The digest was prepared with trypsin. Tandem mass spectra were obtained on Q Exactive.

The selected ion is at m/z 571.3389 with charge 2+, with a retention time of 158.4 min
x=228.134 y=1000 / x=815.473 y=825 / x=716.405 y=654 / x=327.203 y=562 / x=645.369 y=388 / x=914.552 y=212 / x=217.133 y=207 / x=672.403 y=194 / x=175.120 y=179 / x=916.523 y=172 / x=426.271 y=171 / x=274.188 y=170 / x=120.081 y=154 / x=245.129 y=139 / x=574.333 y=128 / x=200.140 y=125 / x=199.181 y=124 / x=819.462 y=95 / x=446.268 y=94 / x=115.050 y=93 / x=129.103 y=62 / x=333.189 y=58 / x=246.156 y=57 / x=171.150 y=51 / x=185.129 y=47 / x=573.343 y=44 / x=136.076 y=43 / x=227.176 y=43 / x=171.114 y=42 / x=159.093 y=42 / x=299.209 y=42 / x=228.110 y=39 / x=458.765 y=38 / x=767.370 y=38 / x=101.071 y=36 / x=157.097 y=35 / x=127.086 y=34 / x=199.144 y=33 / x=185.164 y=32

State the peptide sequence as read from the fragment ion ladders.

The uncharged mass of the precursor at m/z 571.3389 (2+) is 1140.663 Da.

Beginning at water plus a proton (19.018), read the y ions from the C-terminus:
y1 175.120: +156.102 = R
y2 246.156: +71.036 = A
y3 333.189: +87.033 = S
y4 446.268: +113.079 = L/I
y5 574.333: +128.065 = Q
y6 645.369: +71.036 = A
y7 716.405: +71.036 = A
y8 815.473: +99.068 = V
What is left from the last y ion to MH+: 326.20 = an open gap

Starting from a proton (1.007), the b series reads from the N-terminus:
b ion 115.050: +114.043 = a mass that would fit N, or G + G
b ion 228.134: +113.084 = L/I
b ion 327.203: +99.069 = V
b ion 426.271: +99.068 = V

These singly charged ions give only part of the sequence: <114.043>LVVAAQLSAR. L = Leu or Ile.

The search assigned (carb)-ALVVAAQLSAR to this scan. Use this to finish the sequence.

(carb)-A weighs 114.043, for the gap of 114.043.
Total: 1140.662 Da calculated, 1140.663 Da from the precursor.

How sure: 90%
Peak identities: 228.134 [b2]; 815.473 [y8]; 716.405 [y7]; 327.203 [b3]; 645.369 [y6]; 175.120 [y1]; 426.271 [b4]; 574.333 [y5]; 200.140 [a2]; 446.268 [y4]; 115.050 [b1]; 333.189 [y3]; 246.156 [y2]; 171.150 [internal VV-CO]; 171.114 [internal VA]; 299.209 [a3]; 101.071 [imm Q]; 199.144 [internal VV]